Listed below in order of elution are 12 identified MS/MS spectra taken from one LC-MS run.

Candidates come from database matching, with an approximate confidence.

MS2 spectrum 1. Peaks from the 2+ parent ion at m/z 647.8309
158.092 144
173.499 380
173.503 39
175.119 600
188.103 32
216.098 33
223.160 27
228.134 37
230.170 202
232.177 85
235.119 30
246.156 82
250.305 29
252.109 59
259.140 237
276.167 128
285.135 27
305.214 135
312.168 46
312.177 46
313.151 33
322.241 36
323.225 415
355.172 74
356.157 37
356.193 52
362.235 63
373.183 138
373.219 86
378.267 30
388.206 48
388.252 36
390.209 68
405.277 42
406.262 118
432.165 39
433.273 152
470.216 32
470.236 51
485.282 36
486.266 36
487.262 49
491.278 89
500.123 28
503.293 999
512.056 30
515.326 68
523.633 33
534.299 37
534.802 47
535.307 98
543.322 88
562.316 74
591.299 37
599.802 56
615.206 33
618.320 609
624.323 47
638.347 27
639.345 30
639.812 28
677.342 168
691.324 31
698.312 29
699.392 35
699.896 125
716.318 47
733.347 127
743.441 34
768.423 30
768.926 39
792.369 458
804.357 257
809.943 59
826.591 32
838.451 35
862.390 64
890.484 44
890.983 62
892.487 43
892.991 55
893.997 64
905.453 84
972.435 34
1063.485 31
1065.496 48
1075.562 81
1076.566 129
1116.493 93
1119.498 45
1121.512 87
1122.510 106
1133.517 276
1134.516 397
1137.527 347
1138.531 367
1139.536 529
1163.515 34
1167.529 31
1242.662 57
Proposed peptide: (+304.21)-QEDDLNTR
Confidence in the match: 0.99
Close rivals: none close
PTMs: a TMTpro tag on the N-terminus
Molecular formula: C46[13C]7H88N14[15N]2O21
Monoisotopic mass: 1293.6485 Da
Precursor error: -1.0 ppm
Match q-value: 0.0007
Marked peaks:
| m/z | ion |
|---|---|
| 503.293 | y4 |
| 618.320 | y5 |
| 175.119 | y1 |
| 792.369 | b4 |
| 259.140 | y2-NH3 |
| 677.342 | b3 |
| 433.273 | b1 |
| 158.092 | y1-NH3 |
| 373.183 | y3-NH3 |
| 305.214 | cleaved tag |
| 276.167 | y2 |
| 733.347 | y6 |
| 905.453 | b5 |
| 562.316 | b2 |
| 390.209 | y3 |
| 862.390 | y7 |
| 716.318 | y6-NH3 |
| 405.277 | a1 |
| 485.282 | y4-H2O |
| 486.266 | y4-NH3 |

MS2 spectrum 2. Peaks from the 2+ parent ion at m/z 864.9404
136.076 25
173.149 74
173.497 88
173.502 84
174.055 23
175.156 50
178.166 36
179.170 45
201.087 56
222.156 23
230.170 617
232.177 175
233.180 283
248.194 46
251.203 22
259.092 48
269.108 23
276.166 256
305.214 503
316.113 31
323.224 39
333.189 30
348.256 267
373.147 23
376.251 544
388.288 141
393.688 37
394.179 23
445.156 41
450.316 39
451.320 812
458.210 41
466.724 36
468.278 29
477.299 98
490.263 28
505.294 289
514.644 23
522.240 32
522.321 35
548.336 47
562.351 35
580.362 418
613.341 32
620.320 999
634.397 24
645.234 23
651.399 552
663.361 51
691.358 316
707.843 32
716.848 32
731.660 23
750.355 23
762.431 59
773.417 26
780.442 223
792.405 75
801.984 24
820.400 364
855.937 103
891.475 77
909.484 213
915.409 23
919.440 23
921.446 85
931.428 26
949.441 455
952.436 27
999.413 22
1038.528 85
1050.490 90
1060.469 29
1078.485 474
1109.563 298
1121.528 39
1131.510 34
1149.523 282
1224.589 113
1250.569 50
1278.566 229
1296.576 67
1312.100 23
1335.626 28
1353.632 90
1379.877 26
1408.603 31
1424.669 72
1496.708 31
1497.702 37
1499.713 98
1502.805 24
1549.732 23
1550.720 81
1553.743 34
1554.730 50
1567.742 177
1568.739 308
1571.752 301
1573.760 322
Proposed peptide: (+304.21)-AEDAEEEAEK(+304.21)
Confidence in the match: 0.99
Close rivals: none close
PTMs: a TMTpro tag on the N-terminus and a TMTpro tag on K10
Molecular formula: C60[13C]14H119N13[15N]4O29
Monoisotopic mass: 1727.8711 Da
Precursor error: -2.8 ppm
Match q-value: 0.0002
Marked peaks:
| m/z | ion |
|---|---|
| 620.320 | b3 |
| 451.320 | y1 |
| 651.399 | y3 |
| 376.251 | b1 |
| 305.214 | cleaved tag |
| 1078.485 | b7 |
| 949.441 | b6 |
| 580.362 | y2 |
| 820.400 | b5 |
| 691.358 | b4 |
| 1109.563 | y7 |
| 505.294 | b2 |
| 1149.523 | b8 |
| 348.256 | a1 |
| 1278.566 | b9 |
| 780.442 | y4 |
| 909.484 | y5 |
| 1224.589 | y8 |
| 855.937 | parent-H2O²⁺ |
| 477.299 | a2 |
| 1353.632 | y9 |
| 1050.490 | a7 |
| 1038.528 | y6 |
| 921.446 | a6 |
| 891.475 | y5-H2O |
| 792.405 | a5 |
| 762.431 | y4-H2O |
| 201.087 | internal AE |
| 663.361 | a4 |
| 1250.569 | a9 |
| 259.092 | internal EE |
| 445.156 | internal EDAE |
| 1121.528 | a8 |
| 562.351 | y2-H2O |
| 1131.510 | b8-H2O |
| 316.113 | internal EDA |
| 1060.469 | b7-H2O |
| 1335.626 | y9-H2O |
| 931.428 | b6-H2O |

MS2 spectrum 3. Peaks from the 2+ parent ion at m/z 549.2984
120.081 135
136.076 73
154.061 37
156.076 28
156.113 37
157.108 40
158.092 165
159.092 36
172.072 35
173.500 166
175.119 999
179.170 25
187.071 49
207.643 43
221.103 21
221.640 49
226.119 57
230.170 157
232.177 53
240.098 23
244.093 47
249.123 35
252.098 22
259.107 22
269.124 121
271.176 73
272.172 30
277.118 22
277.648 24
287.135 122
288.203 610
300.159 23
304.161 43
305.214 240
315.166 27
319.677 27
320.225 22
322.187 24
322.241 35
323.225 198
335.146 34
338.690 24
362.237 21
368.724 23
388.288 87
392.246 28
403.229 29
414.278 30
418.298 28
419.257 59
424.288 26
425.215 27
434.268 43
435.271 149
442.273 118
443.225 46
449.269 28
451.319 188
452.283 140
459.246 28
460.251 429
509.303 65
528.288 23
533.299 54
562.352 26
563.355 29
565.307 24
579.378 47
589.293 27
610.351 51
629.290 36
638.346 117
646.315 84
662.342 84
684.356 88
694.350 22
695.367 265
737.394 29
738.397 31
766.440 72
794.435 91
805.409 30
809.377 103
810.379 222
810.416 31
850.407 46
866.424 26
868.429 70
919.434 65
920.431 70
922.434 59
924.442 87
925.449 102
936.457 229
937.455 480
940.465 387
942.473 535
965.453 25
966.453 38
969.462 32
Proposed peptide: (+304.21)-FGEGVER
Confidence in the match: 0.99
Close rivals: none close
PTMs: a TMTpro tag on the N-terminus
Molecular formula: C42[13C]7H77N11[15N]2O15
Monoisotopic mass: 1096.5838 Da
Precursor error: -1.4 ppm
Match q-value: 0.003
Marked peaks:
| m/z | ion |
|---|---|
| 175.119 | y1 |
| 460.251 | y4 |
| 695.367 | b4 |
| 305.214 | cleaved tag |
| 158.092 | y1-NH3 |
| 452.283 | b1 |
| 120.081 | immonium F |
| 287.135 | y2-NH3 |
| 638.346 | b3 |
| 794.435 | b5 |
| 646.315 | y6 |
| 766.440 | a5 |
| 509.303 | b2 |
| 610.351 | a3 |
| 244.093 | internal GEG |
| 443.225 | y4-NH3 |
| 304.161 | y2 |
| 157.108 | y1-H2O |
| 629.290 | y6-NH3 |
| 403.229 | y3 |
| 589.293 | y5 |
| 424.288 | a1 |

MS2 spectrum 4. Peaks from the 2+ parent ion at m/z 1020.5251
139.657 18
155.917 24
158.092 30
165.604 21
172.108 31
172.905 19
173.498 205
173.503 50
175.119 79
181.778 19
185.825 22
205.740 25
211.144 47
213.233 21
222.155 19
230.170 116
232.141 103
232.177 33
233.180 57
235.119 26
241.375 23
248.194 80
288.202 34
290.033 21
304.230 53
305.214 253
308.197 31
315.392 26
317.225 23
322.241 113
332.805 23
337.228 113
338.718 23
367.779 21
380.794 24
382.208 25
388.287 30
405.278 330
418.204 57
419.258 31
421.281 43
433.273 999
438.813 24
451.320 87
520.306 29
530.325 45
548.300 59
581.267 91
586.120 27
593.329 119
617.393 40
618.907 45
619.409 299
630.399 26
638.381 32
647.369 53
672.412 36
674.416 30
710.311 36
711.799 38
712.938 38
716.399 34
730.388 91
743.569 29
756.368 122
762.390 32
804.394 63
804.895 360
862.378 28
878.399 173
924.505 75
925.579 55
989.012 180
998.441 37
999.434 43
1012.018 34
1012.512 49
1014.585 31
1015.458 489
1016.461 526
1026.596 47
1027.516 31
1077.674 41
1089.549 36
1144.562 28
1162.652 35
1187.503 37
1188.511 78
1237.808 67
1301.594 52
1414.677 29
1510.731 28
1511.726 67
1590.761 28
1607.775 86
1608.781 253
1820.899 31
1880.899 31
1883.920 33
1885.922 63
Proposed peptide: (+304.21)-QPPLLGDHPAEYGEGR
Confidence in the match: 0.99
Close rivals: none close
PTMs: a TMTpro tag on the N-terminus
Molecular formula: C84[13C]7H139N23[15N]2O28
Monoisotopic mass: 2039.0397 Da
Precursor error: -2.0 ppm
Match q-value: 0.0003
Marked peaks:
| m/z | ion |
|---|---|
| 433.273 | b1 |
| 1016.461 | y9+i |
| 1015.458 | y9 |
| 405.278 | a1 |
| 305.214 | cleaved tag |
| 878.399 | y8 |
| 593.329 | internal PPLLGD |
| 232.141 | y2 |
| 581.267 | y5 |
| 1607.775 | y15 |
| 175.119 | y1 |
| 804.394 | y15²⁺ |
| 418.204 | y4 |
| 1012.512 | parent-NH3²⁺+i |
| 530.325 | b2 |
| 421.281 | internal PPLL |
| 1187.503 | y11 |
| 710.311 | y6 |
| 1162.652 | b8 |
| 1012.018 | parent-NH3²⁺ |
| 308.197 | internal PPL |
| 158.092 | y1-NH3 |
| 1510.731 | y14 |
| 1590.761 | y15-NH3 |

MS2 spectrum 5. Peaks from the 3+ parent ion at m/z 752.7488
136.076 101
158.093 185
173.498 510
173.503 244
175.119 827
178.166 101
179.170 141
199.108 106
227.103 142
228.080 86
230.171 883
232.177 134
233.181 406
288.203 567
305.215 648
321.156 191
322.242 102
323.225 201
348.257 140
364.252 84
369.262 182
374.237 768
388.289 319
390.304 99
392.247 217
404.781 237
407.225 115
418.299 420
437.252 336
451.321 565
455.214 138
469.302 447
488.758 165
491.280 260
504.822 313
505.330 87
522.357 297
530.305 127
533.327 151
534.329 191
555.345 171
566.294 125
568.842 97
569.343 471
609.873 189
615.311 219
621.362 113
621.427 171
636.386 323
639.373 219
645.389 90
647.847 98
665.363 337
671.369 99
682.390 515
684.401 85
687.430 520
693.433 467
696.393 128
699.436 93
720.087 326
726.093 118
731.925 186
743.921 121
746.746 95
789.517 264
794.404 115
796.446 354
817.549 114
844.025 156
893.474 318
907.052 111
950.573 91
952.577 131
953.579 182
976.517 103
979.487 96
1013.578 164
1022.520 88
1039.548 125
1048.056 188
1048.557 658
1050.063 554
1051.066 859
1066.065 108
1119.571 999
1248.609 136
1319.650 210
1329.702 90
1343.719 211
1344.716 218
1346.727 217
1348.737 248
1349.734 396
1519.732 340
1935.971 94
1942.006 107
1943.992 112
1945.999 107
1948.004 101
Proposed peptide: (+304.21)-K(+304.21)AEAEPEVEVEVYR
Confidence in the match: 0.99
Close rivals: none close
PTMs: a TMTpro tag on the N-terminus and a TMTpro tag on K1
Molecular formula: C88[13C]14H164N20[15N]4O32
Monoisotopic mass: 2255.2295 Da
Precursor error: -2.2 ppm
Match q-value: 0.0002
Marked peaks:
| m/z | ion |
|---|---|
| 1119.571 | y9 |
| 175.119 | y1 |
| 305.215 | cleaved tag |
| 682.390 | b7²⁺ |
| 569.343 | b5²⁺ |
| 469.302 | b3²⁺ |
| 796.446 | b9²⁺ |
| 1519.732 | y13 |
| 665.363 | y5 |
| 437.252 | y3 |
| 893.474 | y7 |
| 504.822 | b4²⁺ |
| 404.781 | b2²⁺ |
| 1319.650 | y11 |
| 321.156 | y2-NH3 |
| 731.925 | b8²⁺ |
| 158.093 | y1-NH3 |
| 369.262 | b1²⁺ |
| 455.214 | internal EPEV |
| 1248.609 | y10 |
| 566.294 | y4 |
| 794.404 | y6 |
| 136.076 | immonium Y |
| 746.746 | parent-H2O³⁺ |
| 1022.520 | y8 |

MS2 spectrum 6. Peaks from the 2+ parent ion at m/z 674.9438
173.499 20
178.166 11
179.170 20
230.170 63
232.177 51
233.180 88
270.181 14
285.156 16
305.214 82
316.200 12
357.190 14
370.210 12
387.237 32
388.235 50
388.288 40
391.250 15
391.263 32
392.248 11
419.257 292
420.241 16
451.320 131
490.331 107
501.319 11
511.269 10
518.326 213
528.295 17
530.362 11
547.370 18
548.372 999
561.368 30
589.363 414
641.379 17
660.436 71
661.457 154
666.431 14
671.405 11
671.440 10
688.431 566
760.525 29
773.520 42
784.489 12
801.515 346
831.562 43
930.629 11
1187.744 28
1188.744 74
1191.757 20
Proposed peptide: (+304.21)-NVAVIPK(+304.21)
Confidence in the match: 0.99
Close rivals: none close
PTMs: a TMTpro tag on the N-terminus and a TMTpro tag on K7
Molecular formula: C50[13C]14H111N11[15N]4O15
Monoisotopic mass: 1347.8735 Da
Precursor error: -0.3 ppm
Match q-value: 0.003
Marked peaks:
| m/z | ion |
|---|---|
| 548.372 | y2 |
| 688.431 | b4 |
| 589.363 | b3 |
| 801.515 | b5 |
| 419.257 | b1 |
| 518.326 | b2 |
| 661.457 | y3 |
| 451.320 | y1 |
| 490.331 | a2 |
| 305.214 | cleaved tag |
| 660.436 | a4 |
| 831.562 | y5 |
| 773.520 | a5 |
| 391.263 | a1 |
| 561.368 | a3 |
| 760.525 | y4 |
| 270.181 | internal VAV |
| 666.431 | parent-NH3²⁺ |
| 784.489 | b5-NH3 |
| 671.405 | b4-NH3 |
| 930.629 | y6 |
| 530.362 | y2-H2O |

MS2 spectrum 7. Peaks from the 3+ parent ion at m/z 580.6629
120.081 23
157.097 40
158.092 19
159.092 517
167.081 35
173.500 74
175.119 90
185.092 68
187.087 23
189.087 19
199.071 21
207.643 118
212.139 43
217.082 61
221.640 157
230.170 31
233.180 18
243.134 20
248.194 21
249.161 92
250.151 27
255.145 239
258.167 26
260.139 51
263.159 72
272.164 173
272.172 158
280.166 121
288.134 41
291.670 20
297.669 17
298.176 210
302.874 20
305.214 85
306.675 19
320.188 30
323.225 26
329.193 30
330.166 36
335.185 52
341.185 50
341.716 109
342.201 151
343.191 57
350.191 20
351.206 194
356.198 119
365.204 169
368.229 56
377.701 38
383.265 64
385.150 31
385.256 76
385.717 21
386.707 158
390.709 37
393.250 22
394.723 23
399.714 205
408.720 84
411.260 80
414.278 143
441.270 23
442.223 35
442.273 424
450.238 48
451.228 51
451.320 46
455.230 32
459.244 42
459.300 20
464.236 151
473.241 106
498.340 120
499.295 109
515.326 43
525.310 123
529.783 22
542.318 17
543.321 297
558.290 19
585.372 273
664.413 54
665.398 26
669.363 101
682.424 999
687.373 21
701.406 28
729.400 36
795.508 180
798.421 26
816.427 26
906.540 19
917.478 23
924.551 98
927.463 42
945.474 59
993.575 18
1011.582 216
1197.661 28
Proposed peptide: (+304.21)-HTWSELPSLLPR
Confidence in the match: 0.99
Close rivals: none close
PTMs: a TMTpro tag on the N-terminus
Molecular formula: C74[13C]7H127N19[15N]2O21
Monoisotopic mass: 1738.9691 Da
Precursor error: -1.3 ppm
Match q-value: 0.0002
Marked peaks:
| m/z | ion |
|---|---|
| 682.424 | y6 |
| 159.092 | immonium W |
| 442.273 | b1 |
| 543.321 | b2 |
| 585.372 | y5 |
| 255.145 | y2-NH3 |
| 1011.582 | y9 |
| 298.176 | internal LPS |
| 399.714 | b4-H2O²⁺ |
| 795.508 | y7 |
| 272.164 | b2²⁺ |
| 365.204 | b3²⁺ |
| 272.172 | y2 |
| 221.640 | b1²⁺ |
| 464.236 | b5-H2O²⁺ |
| 414.278 | a1 |
| 525.310 | b2-H2O |
| 280.166 | internal LPS-H2O |
| 498.340 | y4 |
| 356.198 | b3-H2O²⁺ |
| 341.716 | y6²⁺ |
| 473.241 | b5²⁺ |
| 669.363 | b9-H2O²⁺ |
| 924.551 | y8 |
| 175.119 | y1 |
| 305.214 | cleaved tag |
| 408.720 | b4²⁺ |
| 411.260 | internal LPSL |
| 385.256 | y3 |
| 263.159 | b2-H2O²⁺ |
| 185.092 | internal PS |
| 217.082 | internal SE |
| 945.474 | b5 |
| 368.229 | y3-NH3 |
| 664.413 | y6-H2O |
| 260.139 | internal TW-CO |
| 515.326 | a2 |
| 927.463 | b5-H2O |
| 288.134 | internal TW |
| 157.097 | internal PS-CO |
| 729.400 | b3 |
| 330.166 | internal SEL |
| 167.081 | internal PS-H2O |
| 1197.661 | y10 |
| 701.406 | a3 |
| 665.398 | y6-NH3 |
| 798.421 | b4-H2O |
| 816.427 | b4 |
| 917.478 | a5 |
| 529.783 | b6²⁺ |
| 199.071 | internal SE-H2O |
| 243.134 | internal EL |
| 189.087 | internal SE-CO |
| 906.540 | y8-H2O |
| 158.092 | y1-NH3 |
| 993.575 | y9-H2O |

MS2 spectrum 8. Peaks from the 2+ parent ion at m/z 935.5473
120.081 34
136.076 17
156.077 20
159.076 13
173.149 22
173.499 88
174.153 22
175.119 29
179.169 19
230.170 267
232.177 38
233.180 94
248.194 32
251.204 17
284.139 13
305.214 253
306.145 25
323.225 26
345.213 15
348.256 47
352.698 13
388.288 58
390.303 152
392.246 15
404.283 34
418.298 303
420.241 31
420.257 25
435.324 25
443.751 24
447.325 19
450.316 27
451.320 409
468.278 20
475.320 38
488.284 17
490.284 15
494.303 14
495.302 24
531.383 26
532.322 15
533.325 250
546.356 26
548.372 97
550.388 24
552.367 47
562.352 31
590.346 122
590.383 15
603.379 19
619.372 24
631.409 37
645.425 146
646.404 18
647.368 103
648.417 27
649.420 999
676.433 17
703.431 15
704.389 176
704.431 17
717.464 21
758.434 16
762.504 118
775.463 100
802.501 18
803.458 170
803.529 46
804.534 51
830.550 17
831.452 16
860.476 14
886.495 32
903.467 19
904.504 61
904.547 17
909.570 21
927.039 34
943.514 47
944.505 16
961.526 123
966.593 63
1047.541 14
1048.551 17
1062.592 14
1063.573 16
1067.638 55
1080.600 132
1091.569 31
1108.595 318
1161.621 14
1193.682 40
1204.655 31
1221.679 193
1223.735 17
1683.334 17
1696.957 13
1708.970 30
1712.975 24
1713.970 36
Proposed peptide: (+304.21)-LDNGVTGFIPTK(+304.21)
Confidence in the match: 0.99
Close rivals: none close
PTMs: a TMTpro tag on the N-terminus and a TMTpro tag on K12
Molecular formula: C73[13C]14H142N16[15N]4O24
Monoisotopic mass: 1869.0857 Da
Precursor error: -3.0 ppm
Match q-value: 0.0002
Marked peaks:
| m/z | ion |
|---|---|
| 649.420 | y3 |
| 451.320 | y1 |
| 1108.595 | b8 |
| 418.298 | b1 |
| 305.214 | cleaved tag |
| 533.325 | b2 |
| 1221.679 | b9 |
| 704.389 | b4 |
| 803.458 | b5 |
| 390.303 | a1 |
| 1080.600 | a8 |
| 961.526 | b7 |
| 762.504 | y4 |
| 647.368 | b3 |
| 775.463 | a5 |
| 966.593 | y6 |
| 904.504 | b6 |
| 1067.638 | y7 |
| 552.367 | y2 |
| 943.514 | b7-H2O |
| 1193.682 | a9 |
| 631.409 | y3-H2O |
| 120.081 | immonium F |
| 927.039 | parent-NH3²⁺ |
| 886.495 | b6-H2O |
| 1091.569 | b8-NH3 |
| 1204.655 | b9-NH3 |
| 306.145 | internal TGF |
| 619.372 | a3 |
| 909.570 | y5 |
| 1223.735 | y9 |
| 944.505 | b7-NH3 |
| 159.076 | internal TG |

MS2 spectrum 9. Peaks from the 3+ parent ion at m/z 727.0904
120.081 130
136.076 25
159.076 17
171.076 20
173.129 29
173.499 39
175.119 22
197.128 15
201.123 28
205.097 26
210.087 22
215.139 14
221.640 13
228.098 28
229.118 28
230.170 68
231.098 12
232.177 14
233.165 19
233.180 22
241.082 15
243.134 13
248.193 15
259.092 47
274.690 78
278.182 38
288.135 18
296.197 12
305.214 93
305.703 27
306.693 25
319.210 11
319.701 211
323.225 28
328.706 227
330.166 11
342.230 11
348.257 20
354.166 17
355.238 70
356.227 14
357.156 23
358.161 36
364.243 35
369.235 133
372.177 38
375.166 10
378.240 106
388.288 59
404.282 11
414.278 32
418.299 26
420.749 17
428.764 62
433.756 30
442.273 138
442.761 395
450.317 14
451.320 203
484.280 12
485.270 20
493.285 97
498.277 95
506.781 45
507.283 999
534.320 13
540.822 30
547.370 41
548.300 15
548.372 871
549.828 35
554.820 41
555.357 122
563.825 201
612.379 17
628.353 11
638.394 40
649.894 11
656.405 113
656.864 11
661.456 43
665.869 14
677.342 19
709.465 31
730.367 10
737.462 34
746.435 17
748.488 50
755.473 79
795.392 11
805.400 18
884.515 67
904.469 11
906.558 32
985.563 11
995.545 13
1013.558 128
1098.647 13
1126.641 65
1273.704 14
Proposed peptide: (+304.21)-HLTVEELFGTSLPK(+304.21)
Confidence in the match: 0.99
Close rivals: none close
PTMs: a TMTpro tag on the N-terminus and a TMTpro tag on K14
Molecular formula: C88[13C]14H165N19[15N]4O28
Monoisotopic mass: 2178.2546 Da
Precursor error: -2.4 ppm
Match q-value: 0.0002
Marked peaks:
| m/z | ion |
|---|---|
| 507.283 | b6²⁺ |
| 548.372 | y2 |
| 442.761 | b5²⁺ |
| 328.706 | b3²⁺ |
| 319.701 | b3-H2O²⁺ |
| 451.320 | y1 |
| 563.825 | b7²⁺ |
| 442.273 | b1 |
| 369.235 | b4-H2O²⁺ |
| 120.081 | immonium F |
| 1013.558 | b6 |
| 555.357 | b2 |
| 656.405 | b3 |
| 378.240 | b4²⁺ |
| 498.277 | b6-H2O²⁺ |
| 305.214 | cleaved tag |
| 755.473 | b4 |
| 274.690 | y2²⁺ |
| 884.515 | b5 |
| 1126.641 | b7 |
| 748.488 | y4 |
| 259.092 | internal EE |
| 661.456 | y3 |
| 554.820 | b7-H2O²⁺ |
| 638.394 | b3-H2O |
| 278.182 | b2²⁺ |
| 372.177 | internal EEL |
| 358.161 | internal VEE |
| 737.462 | b4-H2O |
| 906.558 | y6 |
| 414.278 | a1 |
| 433.756 | b5-H2O²⁺ |
| 173.129 | internal TV-CO |
| 229.118 | internal VE |
| 201.123 | internal TV |
| 205.097 | internal FG |
| 354.166 | internal EEL-H2O |
| 159.076 | internal GT |
| 241.082 | internal EE-H2O |
| 197.128 | internal LT-H2O |
| 215.139 | internal LT |
| 665.869 | b9²⁺ |
| 1273.704 | b8 |
| 995.545 | b6-H2O |
| 243.134 | internal EL |
| 221.640 | b1²⁺ |
| 1098.647 | a7 |
| 231.098 | internal EE-CO |
| 330.166 | internal TVE |
| 656.864 | b9-H2O²⁺ |
| 985.563 | a6 |
| 628.353 | b8-H2O²⁺ |

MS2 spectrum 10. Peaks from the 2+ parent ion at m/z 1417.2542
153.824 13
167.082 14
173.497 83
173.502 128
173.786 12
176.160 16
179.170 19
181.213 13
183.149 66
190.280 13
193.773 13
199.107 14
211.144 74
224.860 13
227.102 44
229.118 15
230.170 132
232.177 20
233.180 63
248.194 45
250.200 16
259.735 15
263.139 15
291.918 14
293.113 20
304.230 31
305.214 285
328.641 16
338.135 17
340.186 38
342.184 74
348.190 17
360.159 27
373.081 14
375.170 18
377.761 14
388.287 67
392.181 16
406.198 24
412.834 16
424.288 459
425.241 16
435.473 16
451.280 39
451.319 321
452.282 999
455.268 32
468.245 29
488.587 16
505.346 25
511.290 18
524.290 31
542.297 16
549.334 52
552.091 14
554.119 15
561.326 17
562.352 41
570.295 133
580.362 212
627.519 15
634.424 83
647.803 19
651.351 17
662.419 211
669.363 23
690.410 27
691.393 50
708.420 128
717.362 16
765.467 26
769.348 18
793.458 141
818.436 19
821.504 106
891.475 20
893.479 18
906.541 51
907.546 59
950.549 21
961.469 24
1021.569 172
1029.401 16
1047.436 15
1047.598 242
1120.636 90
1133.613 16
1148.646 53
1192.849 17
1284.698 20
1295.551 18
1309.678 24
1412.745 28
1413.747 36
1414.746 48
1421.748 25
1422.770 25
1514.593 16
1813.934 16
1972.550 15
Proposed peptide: (+304.21)-FPLMLDVYELC(+57.02)TPELQEK(+304.21)
Confidence in the match: 0.99
Close rivals: none close
PTMs: a TMTpro tag on the N-terminus, carbamidomethylation on C11 and a TMTpro tag on K18
Molecular formula: C117[13C]14H207N23[15N]4O37S2
Monoisotopic mass: 2832.4939 Da
Precursor error: -0.0 ppm
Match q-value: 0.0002
Marked peaks:
| m/z | ion |
|---|---|
| 452.282 | b1 |
| 424.288 | a1 |
| 451.319 | y1 |
| 305.214 | cleaved tag |
| 1047.598 | y6 |
| 580.362 | y2 |
| 662.419 | b3 |
| 1021.569 | b6 |
| 793.458 | b4 |
| 570.295 | internal PLMLD |
| 708.420 | y3 |
| 821.504 | y4 |
| 1120.636 | b7 |
| 634.424 | a3 |
| 211.144 | internal PL |
| 342.184 | internal PLM |
| 183.149 | internal PL-CO |
| 1148.646 | y7 |
| 549.334 | b2 |
| 906.541 | b5 |
| 691.393 | y3-NH3 |
| 1414.746 | b9+2i |
| 227.102 | internal PE |
| 562.352 | y2-H2O |
| 340.186 | internal PEL |
| 1413.747 | b9+i |
| 455.268 | internal PLML |
| 468.245 | internal PELQ |
| 1412.745 | b9 |
| 690.410 | y3-H2O |
| 360.159 | internal MLD |
| 765.467 | a4 |
| 1421.748 | y9 |
| 406.198 | internal YEL |
| 669.363 | internal PLMLDV |
| 950.549 | y5 |
| 293.113 | internal YE |
| 375.170 | internal LC(+57.02)T |
| 392.181 | internal VYE |
| 263.139 | internal VY |
| 229.118 | internal LD |
| 199.107 | internal TP |

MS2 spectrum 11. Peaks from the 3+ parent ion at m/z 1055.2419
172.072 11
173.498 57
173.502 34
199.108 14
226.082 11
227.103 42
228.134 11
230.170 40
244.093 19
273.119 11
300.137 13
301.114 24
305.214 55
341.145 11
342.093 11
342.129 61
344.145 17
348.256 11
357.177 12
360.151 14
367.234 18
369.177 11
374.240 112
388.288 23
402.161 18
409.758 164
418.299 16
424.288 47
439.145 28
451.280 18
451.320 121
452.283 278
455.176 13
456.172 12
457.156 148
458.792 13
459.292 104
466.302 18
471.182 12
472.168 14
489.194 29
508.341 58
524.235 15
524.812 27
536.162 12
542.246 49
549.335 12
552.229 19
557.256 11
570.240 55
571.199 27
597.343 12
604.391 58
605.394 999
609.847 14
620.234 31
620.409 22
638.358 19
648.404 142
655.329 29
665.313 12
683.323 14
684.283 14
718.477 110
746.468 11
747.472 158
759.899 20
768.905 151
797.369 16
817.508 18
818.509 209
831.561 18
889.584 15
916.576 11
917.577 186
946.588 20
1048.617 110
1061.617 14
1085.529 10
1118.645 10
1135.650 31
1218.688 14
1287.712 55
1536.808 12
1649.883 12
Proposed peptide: (+304.21)-FPVVAVMSTGNELLNPEDDLLPGK(+304.21)
Confidence in the match: 0.99
Close rivals: none close
PTMs: a TMTpro tag on the N-terminus and a TMTpro tag on K24
Molecular formula: C130[13C]14H233N29[15N]4O43S
Monoisotopic mass: 3162.7132 Da
Precursor error: -2.9 ppm
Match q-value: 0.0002
Marked peaks:
| m/z | ion |
|---|---|
| 605.394 | y3 |
| 452.283 | b1 |
| 818.509 | b5 |
| 917.577 | b6 |
| 747.472 | b4 |
| 457.156 | internal PEDD |
| 648.404 | b3 |
| 451.320 | y1 |
| 1048.617 | b7 |
| 718.477 | y4 |
| 342.129 | internal PED |
| 508.341 | y2 |
| 1287.712 | y9 |
| 305.214 | cleaved tag |
| 570.240 | internal PEDDL |
| 424.288 | a1 |
| 227.103 | internal PE |
| 1135.650 | b8 |
| 301.114 | internal GNE |
| 620.409 | a3 |
| 946.588 | y6 |
| 244.093 | internal NE |
| 466.302 | internal PVVAV |
| 402.161 | internal TGNE |
| 831.561 | y5 |
| 367.234 | internal PVVA |
| 344.145 | internal DDL |
| 889.584 | a6 |
| 683.323 | internal PEDDLL |
| 1061.617 | y7 |
| 360.151 | internal STGN |
| 1218.688 | b9-H2O |
| 199.108 | internal PE-CO |
| 456.172 | internal NPED |
| 597.343 | internal PVVAVM |
| 1649.883 | b13 |
| 1536.808 | b12 |
| 549.335 | b2 |
| 357.177 | internal NEL |
| 226.082 | internal NE-H2O |
| 228.134 | internal LN |
| 172.072 | internal GN |
| 341.145 | internal NPE |
| 273.119 | internal TGN |

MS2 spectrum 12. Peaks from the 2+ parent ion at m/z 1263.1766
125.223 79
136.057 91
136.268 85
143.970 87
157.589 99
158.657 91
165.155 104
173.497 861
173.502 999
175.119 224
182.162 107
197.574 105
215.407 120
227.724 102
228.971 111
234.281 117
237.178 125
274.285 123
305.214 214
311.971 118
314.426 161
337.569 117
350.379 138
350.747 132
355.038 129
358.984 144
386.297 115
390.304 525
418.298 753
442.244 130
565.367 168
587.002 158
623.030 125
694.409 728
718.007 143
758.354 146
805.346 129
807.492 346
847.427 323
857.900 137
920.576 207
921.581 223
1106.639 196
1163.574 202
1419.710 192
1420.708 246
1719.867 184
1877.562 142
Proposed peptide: (+304.21)-IFELLADASVISDSTNGALER
Confidence in the match: 0.90
Close rivals: none close
PTMs: a TMTpro tag on the N-terminus
Molecular formula: C104[13C]7H182N26[15N]2O38
Monoisotopic mass: 2524.3345 Da
Precursor error: +1.6 ppm
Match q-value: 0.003
Marked peaks:
| m/z | ion |
|---|---|
| 418.298 | b1 |
| 694.409 | b3 |
| 390.304 | a1 |
| 807.492 | b4 |
| 847.427 | y8 |
| 1420.708 | y14+i |
| 175.119 | y1 |
| 921.581 | b5+i |
| 305.214 | cleaved tag |
| 920.576 | b5 |
| 1106.639 | b7 |
| 1419.710 | y14 |
| 565.367 | b2 |

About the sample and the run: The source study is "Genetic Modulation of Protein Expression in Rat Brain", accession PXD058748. Sample species: Rattus norvegicus. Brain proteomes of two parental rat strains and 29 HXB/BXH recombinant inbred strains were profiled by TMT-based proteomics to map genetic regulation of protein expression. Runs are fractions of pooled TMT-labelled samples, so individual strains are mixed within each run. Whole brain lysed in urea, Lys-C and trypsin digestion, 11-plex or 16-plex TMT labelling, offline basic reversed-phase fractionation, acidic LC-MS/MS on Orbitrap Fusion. Recorded for this sample: material: whole brain. The digestion used trypsin. Mass spectrometer Orbitrap Fusion, fragmentation HCD.